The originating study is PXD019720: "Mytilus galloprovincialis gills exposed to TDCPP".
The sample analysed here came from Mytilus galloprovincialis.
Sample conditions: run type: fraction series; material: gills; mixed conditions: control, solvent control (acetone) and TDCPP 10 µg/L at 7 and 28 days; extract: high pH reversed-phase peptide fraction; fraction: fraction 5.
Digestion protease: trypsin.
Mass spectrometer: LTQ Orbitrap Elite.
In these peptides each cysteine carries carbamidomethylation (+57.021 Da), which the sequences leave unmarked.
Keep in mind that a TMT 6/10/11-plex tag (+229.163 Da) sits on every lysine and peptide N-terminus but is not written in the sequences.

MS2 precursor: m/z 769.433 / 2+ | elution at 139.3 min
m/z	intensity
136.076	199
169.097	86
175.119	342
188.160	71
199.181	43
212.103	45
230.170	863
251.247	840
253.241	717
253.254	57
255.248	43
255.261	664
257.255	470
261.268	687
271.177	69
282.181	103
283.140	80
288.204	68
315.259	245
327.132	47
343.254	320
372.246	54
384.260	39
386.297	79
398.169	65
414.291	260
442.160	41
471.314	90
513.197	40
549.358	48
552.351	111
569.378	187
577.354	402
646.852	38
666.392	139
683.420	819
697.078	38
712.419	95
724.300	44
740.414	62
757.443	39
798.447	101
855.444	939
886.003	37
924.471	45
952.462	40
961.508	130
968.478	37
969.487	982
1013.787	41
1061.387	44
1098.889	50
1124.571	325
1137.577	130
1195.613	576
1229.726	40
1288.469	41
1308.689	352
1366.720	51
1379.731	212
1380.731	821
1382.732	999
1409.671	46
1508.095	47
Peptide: LAYYDNPAILR
How sure: 99%
PTMs: only the fixed ones | Elemental formula: C69[13C]4H113N16[15N]O19 | Intensity explained: 54% | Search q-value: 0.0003 | Protein: Tektin (MGAL_10B037938, A0A8B6HQ37) | Protein's organism: Mytilus galloprovincialis | Observed mass: 1536.851 Da | Residues whose order the peaks leave open: P7-A8
Annotation: Y immonium = 136.076 | internal PA = 169.097 | y1 = 175.119 | internal NP = 212.103 | intact tag = 230.170 | y2-NH3 = 271.177 | internal PAI = 282.181 | internal NPA = 283.140 | y2 = 288.204 | a1 = 315.259 | internal YY = 327.132 | b1 = 343.254 | y3-NH3 = 384.260 | a2 = 386.297 | internal AYY = 398.169 | b2 = 414.291 | internal YYD = 442.160 | internal AYYD = 513.197 | a3 = 549.358 | y5-NH3 = 552.351 | y5 = 569.378 | b3 = 577.354 | y6-NH3 = 666.392 | y6 = 683.420 | a4 = 712.419 | b4 = 740.414 | y7 = 798.447 | b5 = 855.444 | b6-NH3 = 952.462 | y8 = 961.508 | b6 = 969.487 | y9 = 1124.571 | b8 = 1137.577 | y10 = 1195.613